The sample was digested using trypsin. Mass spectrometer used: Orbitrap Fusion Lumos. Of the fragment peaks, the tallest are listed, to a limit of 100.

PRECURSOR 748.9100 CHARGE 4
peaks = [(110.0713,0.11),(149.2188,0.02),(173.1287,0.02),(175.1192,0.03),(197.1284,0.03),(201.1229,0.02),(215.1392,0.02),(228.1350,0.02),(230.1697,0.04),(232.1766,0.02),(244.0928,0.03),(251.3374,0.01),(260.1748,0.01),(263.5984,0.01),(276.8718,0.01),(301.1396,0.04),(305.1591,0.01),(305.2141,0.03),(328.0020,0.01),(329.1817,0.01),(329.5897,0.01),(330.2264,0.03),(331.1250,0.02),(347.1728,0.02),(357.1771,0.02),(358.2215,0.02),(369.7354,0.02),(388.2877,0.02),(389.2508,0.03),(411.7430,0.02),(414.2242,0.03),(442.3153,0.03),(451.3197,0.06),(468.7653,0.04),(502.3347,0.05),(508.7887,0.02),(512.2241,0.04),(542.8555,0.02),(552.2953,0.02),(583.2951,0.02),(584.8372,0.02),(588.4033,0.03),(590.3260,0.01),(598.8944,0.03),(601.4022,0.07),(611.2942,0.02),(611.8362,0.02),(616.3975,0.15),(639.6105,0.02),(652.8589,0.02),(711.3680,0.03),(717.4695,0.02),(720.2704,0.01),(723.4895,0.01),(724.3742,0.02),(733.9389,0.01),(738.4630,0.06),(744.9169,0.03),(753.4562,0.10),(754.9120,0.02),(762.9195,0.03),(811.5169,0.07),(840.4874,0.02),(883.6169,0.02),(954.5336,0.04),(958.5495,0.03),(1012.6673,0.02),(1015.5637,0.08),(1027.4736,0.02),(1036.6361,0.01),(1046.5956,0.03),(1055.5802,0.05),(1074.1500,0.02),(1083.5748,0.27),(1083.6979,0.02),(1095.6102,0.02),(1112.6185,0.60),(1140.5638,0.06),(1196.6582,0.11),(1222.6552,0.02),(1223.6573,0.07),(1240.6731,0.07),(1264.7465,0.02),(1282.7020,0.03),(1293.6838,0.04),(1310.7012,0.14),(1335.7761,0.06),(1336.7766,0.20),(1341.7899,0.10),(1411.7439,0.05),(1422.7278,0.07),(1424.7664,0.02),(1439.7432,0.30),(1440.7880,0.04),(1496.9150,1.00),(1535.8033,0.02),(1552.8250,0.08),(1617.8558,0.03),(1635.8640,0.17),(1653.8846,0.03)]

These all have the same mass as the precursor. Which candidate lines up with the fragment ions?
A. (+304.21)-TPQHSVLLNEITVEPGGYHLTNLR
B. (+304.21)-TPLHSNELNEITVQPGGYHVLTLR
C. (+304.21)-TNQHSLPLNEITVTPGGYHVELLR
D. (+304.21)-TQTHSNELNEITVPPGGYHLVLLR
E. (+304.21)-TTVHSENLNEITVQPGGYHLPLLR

Option B: (+304.21)-TPLHSNELNEITVQPGGYHVLTLR. Ion types: b and y; matched: 2 for A, 21 for B, 1 for C, 1 for D and 1 for E.

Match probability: 99%
Annotation:
* 110.0713 = immonium H
* 173.1287 = int TV-CO
* 175.1192 = y1
* 197.1284 = int IT-H2O
* 201.1229 = int TV
* 215.1392 = int IT
* 228.1350 = int LN
* 244.0928 = int NE
* 305.2141 = whole tag
* 329.1817 = int TVQ
* 331.1250 = int SNE
* 357.1771 = int NEL
* 369.7354 = y6^2+
* 389.2508 = y3
* 411.7430 = b5-H2O^2+
* 468.7653 = b6-H2O^2+
* 502.3347 = y4
* 512.2241 = int PGGYH
* 588.4033 = a3
* 590.3260 = b8-NH3^2+
* 601.4022 = y5
* 611.2942 = int PGGYHV
* 611.8362 = y11-H2O^2+
* 616.3975 = b3
* 711.3680 = b10-H2O^2+
* 738.4630 = y6
* 753.4562 = b4
* 840.4874 = b5
* 954.5336 = b6
* 958.5495 = y8
* 1015.5637 = y9
* 1055.5802 = a7
* 1083.5748 = b7
* 1112.6185 = y10
* 1196.6582 = b8
* 1222.6552 = y11-H2O
* 1223.6573 = y11-NH3
* 1240.6731 = y11
* 1282.7020 = a9
* 1293.6838 = b9-NH3
* 1310.7012 = b9
* 1411.7439 = a10
* 1422.7278 = b10-NH3
* 1439.7432 = b10
* 1440.7880 = y13
* 1535.8033 = b11-NH3
* 1552.8250 = b11
* 1635.8640 = b12-H2O
* 1653.8846 = b12